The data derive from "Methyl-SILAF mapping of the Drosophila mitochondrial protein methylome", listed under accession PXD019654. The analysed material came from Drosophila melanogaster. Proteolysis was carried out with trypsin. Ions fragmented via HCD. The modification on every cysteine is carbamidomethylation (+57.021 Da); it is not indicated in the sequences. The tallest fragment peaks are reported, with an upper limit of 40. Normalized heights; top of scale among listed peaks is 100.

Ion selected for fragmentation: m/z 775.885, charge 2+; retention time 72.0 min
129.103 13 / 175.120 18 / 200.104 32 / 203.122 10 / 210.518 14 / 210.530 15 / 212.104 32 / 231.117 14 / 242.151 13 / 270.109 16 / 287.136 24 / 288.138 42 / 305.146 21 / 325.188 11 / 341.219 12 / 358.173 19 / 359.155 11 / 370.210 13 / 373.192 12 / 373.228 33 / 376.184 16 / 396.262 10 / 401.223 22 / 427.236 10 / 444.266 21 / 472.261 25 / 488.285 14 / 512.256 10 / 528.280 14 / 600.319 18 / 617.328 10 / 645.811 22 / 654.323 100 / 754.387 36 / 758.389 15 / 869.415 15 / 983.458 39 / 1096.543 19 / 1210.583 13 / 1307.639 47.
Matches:
- SGVPNLNDHEAIER: 0.99
Modifications: none | Monoisotopic mass: 1549.7485 Da | Share of listed intensity explained: 47% | Backbone bonds with an ion: 9 of 13 | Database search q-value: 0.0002 | Protein: LD34461p (Tom20, Q95RF6) | Protein's organism: Drosophila melanogaster | Precursor neutral mass: 1549.755 Da | Order taken from the database: S1-V3, A11-E13
Peak annotations:
mz,ion
175.12,y1
212.10,internal PN
287.14,y2-NH3
325.19,internal PNL
488.29,y4
617.33,y5
645.81,y11-NH3^2
654.32,y11^2
754.39,y6
869.42,y7
983.46,y8
1096.54,y9
1210.58,y10
1307.64,y11